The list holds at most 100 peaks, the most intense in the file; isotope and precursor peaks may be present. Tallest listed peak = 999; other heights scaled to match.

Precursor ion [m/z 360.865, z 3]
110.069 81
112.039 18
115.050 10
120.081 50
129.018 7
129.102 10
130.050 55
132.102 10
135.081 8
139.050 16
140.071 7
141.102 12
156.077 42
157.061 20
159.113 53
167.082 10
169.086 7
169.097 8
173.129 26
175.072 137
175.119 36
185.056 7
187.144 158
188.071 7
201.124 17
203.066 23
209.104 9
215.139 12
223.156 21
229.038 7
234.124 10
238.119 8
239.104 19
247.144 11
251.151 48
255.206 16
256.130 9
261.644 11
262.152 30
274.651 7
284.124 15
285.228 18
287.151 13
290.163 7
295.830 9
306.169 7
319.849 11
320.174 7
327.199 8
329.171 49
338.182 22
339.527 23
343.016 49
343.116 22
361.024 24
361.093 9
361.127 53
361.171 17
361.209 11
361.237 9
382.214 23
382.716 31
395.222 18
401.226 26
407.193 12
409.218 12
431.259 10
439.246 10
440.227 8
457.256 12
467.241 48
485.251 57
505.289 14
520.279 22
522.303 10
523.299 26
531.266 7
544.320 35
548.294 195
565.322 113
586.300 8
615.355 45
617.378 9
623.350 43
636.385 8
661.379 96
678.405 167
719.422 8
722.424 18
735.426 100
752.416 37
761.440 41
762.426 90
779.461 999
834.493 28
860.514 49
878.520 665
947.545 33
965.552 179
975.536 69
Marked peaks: 175.12 y1 +R, 262.15 y2 +S, 565.32 y4 +FR, 678.41 y5 +I, 878.52 y7 +VT, 965.55 y8 +S, 203.07 b2 +DS, 401.23 y3-NH3, 548.29 y4-NH3, 274.65 y4-NH3^2+, 661.38 y5-NH3, 761.44 y6-H2O, 762.43 y6-NH3, 860.51 y7-H2O, 947.55 y8-H2O, 185.06 b2-H2O, 284.12 b3-H2O, 175.07 a2, 173.13 internal VT-CO, 187.14 internal TI-CO, 201.12 internal VT, 215.14 internal TI, 120.08 F immonium
Best match: DSVTIFRSR
Confidence: 99%
Alternatives: none
Formula: C46H77N15O15
Theoretical neutral mass: 1079.5724 Da
Share of listed intensity explained: 45%
Source protein: Integrin alpha-6 (ITGA6, P23229)
Location: 496-504
Observed mass: 1079.573 Da
Residues whose order the peaks leave open: V3-T4, F6-R7

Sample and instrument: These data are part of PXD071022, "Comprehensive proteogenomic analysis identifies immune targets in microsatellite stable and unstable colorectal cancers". Sample species: Homo sapiens. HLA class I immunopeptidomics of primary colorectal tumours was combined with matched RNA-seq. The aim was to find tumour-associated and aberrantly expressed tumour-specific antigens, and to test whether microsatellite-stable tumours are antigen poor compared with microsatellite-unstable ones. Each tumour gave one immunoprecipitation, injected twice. Experimental condition: material: primary tumor tissue (colon); clinical group: colorectal adenocarcinoma; extract: HLA class I peptides (W6/32 immunoprecipitation). Sample preparation did not include digestion with a protease. Instrument for these spectra: Orbitrap Ascend.